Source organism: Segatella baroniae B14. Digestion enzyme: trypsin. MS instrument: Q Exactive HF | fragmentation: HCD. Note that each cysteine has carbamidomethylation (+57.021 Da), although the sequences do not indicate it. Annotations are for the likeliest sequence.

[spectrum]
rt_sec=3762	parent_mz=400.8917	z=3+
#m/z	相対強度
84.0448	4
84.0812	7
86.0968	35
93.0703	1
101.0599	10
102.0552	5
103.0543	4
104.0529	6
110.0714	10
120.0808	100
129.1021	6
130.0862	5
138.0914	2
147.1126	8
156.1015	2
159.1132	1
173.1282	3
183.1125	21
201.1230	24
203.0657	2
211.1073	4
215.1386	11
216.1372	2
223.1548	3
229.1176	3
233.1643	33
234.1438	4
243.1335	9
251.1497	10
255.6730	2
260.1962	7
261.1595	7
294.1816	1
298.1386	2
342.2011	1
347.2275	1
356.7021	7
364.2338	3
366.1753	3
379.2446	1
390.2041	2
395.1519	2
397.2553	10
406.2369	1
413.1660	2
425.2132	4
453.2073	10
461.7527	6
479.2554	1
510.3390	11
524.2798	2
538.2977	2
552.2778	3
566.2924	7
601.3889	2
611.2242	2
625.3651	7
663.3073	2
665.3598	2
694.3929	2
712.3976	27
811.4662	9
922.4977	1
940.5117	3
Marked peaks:
147.11  y1 +K
260.20  y2 +L
397.26  y3 +H
510.34  y4 +L
255.67  y4++
625.37  y5 +D
712.40  y6 +S
356.70  y6++
811.47  y7 +V
406.24  y7++
940.51  y8 +E
261.16  b2 +FL
390.20  b3 +E
129.10  y1-H2O
130.09  y1-NH3
379.24  y3-H2O
694.39  y6-H2O
922.50  y8-H2O
461.75  y8-H2O++
233.16  a2
201.12  int(EV-CO)
203.07  int(SD)
211.11  int(EV-H2O)
215.14  int(LE-CO)
223.15  int(LH-CO)
229.12  int(EV)
243.13  int(LE)
251.15  int(LH)
342.20  int(LEV)
364.23  int(LHL)
366.18  int(DLH)
453.21  int(SDLH)
84.04  imm(E-H2O)
84.08  imm(K-NH3)
86.10  imm(L/I)
102.06  imm(E)
110.07  imm(H)
120.08  imm(F)
Plausible peptides:
1. FLEVSDLHLK (secure, 99%)
Formula: C56H89N13O16
Precursor mass error: -1.5 ppm
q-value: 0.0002
From protein: Uncharacterized protein (PBR_2609, D8DYW4)
Taxon: Segatella baroniae